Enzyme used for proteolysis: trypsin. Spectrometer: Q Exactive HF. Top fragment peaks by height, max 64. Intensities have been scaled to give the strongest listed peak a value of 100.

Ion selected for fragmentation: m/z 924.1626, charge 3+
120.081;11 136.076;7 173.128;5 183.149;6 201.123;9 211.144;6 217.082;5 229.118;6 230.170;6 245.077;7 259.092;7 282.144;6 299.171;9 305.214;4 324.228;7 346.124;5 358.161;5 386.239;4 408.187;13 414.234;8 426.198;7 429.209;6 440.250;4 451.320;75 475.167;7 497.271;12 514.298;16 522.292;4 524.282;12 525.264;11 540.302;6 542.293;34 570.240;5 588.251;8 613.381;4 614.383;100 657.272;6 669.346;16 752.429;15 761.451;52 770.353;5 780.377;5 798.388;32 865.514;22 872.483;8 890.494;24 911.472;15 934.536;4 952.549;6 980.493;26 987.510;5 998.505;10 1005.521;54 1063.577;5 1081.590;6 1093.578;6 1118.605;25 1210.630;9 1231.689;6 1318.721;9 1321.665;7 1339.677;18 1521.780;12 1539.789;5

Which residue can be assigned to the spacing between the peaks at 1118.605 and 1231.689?
The residue mass of leucine or isoleucine (L/I) is 113.084, which matches the gap of 113.084.

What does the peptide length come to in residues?
22 residues.

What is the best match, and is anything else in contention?
QGLSGVPILSEEELSLLDEFYK[TMTpro]
Probability correct: 99%
Other contenders: none found

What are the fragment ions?
imm(F)	120.081
imm(Y)	136.076
internal LS-CO	173.128
internal PI-CO	183.149
internal LS	201.123
internal PI	211.144
internal SE	217.082
internal LD	229.118
internal DE	245.077
internal EE	259.092
b3-NH3	282.144
b3	299.171
whole tag	305.214
internal PIL	324.228
internal SEE	346.124
internal LDE	358.161
b5-NH3	426.198
y1	451.320
internal SEEE	475.167
a6	514.298
b6-H2O	524.282
b6-NH3	525.264
internal PILSE	540.302
b6	542.293
y2	614.383
internal PILSEE	669.346
b8	752.429
y3	761.451
b9	865.514
y4-H2O	872.483
y4	890.494
b10-H2O	934.536
b10	952.549
y5-H2O	987.510
y5	1005.521
b11-H2O	1063.577
b11	1081.590
y6	1118.605
b12	1210.630
y7	1231.689
y8	1318.721
b13-H2O	1321.665
b13	1339.677
b15-H2O	1521.780
b15	1539.789

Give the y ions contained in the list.
y1, y2, y3, y4, y5, y6, y7 and y8.

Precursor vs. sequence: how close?
Calculated m/z: 924.1622; error: +0.4 ppm.

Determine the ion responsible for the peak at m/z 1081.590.
m/z 1081.590 corresponds to b11, i.e. the first 11 residues (QGLSGVPILSE), charge 1+.